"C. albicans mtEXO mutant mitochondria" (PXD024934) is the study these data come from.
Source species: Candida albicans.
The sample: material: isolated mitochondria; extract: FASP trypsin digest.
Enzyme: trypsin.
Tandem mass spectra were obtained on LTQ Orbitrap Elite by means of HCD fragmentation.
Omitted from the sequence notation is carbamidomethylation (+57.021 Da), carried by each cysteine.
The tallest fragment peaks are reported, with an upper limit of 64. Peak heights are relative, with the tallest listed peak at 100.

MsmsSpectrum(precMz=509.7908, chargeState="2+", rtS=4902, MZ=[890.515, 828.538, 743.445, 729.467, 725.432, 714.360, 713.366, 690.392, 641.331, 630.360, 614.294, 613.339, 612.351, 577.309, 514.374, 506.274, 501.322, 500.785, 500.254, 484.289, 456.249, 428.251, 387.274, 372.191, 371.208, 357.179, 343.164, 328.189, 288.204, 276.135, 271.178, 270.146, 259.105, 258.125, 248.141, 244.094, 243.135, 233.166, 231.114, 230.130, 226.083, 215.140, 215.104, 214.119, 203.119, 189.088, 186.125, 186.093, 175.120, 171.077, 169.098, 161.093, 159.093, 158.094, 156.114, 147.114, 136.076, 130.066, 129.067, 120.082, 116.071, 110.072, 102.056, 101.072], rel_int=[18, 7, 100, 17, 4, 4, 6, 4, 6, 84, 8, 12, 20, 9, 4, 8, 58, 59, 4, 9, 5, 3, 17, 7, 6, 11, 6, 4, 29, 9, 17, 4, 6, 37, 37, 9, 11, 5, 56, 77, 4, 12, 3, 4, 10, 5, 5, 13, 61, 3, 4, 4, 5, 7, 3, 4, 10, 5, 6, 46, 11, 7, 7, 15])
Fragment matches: 175.120 [y1+ +R] | 288.204 [y2+ +I] | 387.274 [y3+ +V] | 501.322 [y4+ +N] | 630.360 [y5+ +E] | 743.445 [y6+ +L] | 890.515 [y7+ +F] | 276.135 [b2+ +QF] | 158.094 [y1-NH3+] | 271.178 [y2-NH3+] | 484.289 [y4-NH3+] | 612.351 [y5-H2O+] | 613.339 [y5-NH3+] | 725.432 [y6-H2O+] | 258.125 [b2-H2O+] | 371.208 [b3-H2O+] | 372.191 [b3-NH3+] | 500.254 [b4-H2O+] | 614.294 [b5-H2O+] | 713.366 [b6-H2O+] | 101.072 [a1+] | 248.141 [a2+] | 500.785 [precursor-H2O++] | 186.125 [int NV-CO] | 214.119 [int NV] | 215.140 [int LE-CO] | 226.083 [int EN-H2O] | 243.135 [int LE] | 244.094 [int EN] | 343.164 [int ENV] | 357.179 [int LEN] | 456.249 [int LENV] | 102.056 [immonium E] | 120.082 [immonium F]
Likeliest peptide: QFLENVIR, high
Modified residues: none
Chemical formula: C46H75N13O13
Mass error: +6.2 ppm
Explained intensity: 71%
Cleavages seen: 7 of 7
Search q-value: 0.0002
Source protein: Histone H4 (HHF1, Q59VN4)
Organism: Candida albicans